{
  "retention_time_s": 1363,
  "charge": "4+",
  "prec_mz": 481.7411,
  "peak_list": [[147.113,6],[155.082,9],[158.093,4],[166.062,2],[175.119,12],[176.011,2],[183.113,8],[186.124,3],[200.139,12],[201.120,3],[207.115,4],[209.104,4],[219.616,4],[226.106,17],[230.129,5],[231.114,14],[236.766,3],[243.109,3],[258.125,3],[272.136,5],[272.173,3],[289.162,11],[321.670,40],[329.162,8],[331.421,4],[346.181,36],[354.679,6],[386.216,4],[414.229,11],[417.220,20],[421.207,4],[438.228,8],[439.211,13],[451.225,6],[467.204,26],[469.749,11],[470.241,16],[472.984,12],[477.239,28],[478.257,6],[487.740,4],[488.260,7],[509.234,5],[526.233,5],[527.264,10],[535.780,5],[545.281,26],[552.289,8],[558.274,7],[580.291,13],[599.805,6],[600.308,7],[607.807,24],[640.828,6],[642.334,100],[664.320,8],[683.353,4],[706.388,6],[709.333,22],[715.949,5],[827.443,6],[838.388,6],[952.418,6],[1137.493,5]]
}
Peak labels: 155.082 (int(PG)); 158.093 (y1-NH3); 175.119 (y1); 186.124 (int(GK)); 209.104 (int(AH)); 243.109 (int(NQ)); 258.125 (b2-H2O); 272.136 (y3-NH3); 289.162 (y3); 321.670 (y8 2+); 329.162 (b3-H2O); 346.181 (y4); 354.679 (b6-H2O 2+); 414.229 (y10 2+); 417.220 (y5); 467.204 (b4-NH3); 469.749 (y11-NH3 2+); 477.239 (precursor-H2O 4+); 478.257 (y11 2+); 488.260 (y6); 509.234 (int(HLEE)); 545.281 (y7); 580.291 (b5-NH3); 599.805 (y13 2+); 600.308 (y13 2+ 13C); 642.334 (y8); 664.320 (y14 2+); 709.333 (b6-NH3); 827.443 (y10); 952.418 (b8-NH3); 1137.493 (b10-NH3)
Rank 1: QFAHLEENQGKPGAAGGGR - 0.99
Mods: none
Bond coverage: 11 of 18
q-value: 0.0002

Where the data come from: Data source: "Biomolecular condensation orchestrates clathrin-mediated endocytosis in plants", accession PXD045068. Source species: Arabidopsis thaliana. The protease here was trypsin. Instrument = Q Exactive.